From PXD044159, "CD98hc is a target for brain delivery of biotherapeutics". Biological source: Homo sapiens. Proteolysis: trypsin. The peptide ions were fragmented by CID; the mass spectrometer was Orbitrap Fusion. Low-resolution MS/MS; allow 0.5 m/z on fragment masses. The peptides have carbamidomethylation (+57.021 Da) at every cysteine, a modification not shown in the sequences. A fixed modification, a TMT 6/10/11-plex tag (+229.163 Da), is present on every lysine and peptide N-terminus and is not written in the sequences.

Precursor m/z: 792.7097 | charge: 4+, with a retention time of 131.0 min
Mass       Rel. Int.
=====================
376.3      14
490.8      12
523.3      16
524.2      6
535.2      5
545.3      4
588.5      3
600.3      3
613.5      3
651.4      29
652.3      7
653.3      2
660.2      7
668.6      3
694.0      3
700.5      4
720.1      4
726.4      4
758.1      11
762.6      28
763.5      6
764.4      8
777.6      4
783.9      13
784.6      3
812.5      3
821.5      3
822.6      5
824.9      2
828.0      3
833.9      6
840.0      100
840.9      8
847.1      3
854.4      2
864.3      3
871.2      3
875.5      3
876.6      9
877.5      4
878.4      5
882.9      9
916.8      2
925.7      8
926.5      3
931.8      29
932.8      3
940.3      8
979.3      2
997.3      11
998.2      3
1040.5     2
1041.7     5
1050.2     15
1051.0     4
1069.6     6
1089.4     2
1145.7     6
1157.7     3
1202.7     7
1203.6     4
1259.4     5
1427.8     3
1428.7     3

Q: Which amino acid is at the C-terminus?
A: Lysine, symbol K.

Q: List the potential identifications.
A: GLVNLQSGAPKPEENPSLNIQFK, confident

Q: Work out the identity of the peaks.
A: 376.3 y1 | 523.3 y2 | 524.2 y2+i | 613.5 b4 | 651.4 y3 | 652.3 y3+i | 726.4 b5 | 762.6 b11(2+) | 764.4 y4 | 840.0 b20(3+) | 875.5 b13(2+) | 878.4 y5 | 997.3 b15(2+) | 1050.2 y14(2+) | 1069.6 b9 | 1145.7 b18(2+) | 1202.7 b19(2+) | 1259.4 b20(2+)

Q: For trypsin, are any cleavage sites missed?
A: None.